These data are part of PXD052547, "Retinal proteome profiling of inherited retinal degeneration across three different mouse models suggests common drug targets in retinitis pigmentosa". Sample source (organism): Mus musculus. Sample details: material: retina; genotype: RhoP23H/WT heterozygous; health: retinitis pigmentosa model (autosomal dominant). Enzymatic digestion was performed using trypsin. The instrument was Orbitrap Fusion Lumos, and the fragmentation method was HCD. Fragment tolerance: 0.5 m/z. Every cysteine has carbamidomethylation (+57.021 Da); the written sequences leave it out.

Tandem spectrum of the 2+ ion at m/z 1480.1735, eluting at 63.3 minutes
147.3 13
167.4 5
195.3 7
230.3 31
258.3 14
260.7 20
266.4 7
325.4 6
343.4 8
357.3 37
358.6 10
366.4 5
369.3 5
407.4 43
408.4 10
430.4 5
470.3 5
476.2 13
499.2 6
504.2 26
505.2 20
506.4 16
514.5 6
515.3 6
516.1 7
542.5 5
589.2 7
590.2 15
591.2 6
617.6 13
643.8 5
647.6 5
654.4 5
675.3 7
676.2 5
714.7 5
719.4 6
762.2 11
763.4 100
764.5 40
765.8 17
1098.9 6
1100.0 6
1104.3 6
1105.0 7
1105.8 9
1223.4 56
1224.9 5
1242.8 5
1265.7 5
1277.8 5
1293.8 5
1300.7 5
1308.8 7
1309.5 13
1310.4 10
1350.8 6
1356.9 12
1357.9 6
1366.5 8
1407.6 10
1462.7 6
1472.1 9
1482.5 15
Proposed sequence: TQLGDCSGIGDPTHYGYSTGQPCVFIK picked at isotope +1, probability 80%; alternatively TQLGDCSGIGDPTHYGYSTGQ(deam)PCVFIK, probability 5%
Taxon: Mus musculus
Measured neutral mass: 2958.332 Da (M+1 peak)
Matched peaks (first sequence): 763.4 is y6, 407.4 is y3, 764.5 is y6 isotope, 230.3 is b2, 147.3 is y1, 1356.9 is y12, 762.2 is b7, 408.4 is y3 isotope, 343.4 is b3, 1308.8 is y24++, 675.3 is b6, 515.3 is b5, 325.4 is b3-H2O, 1357.9 is y12 isotope, 647.6 is a6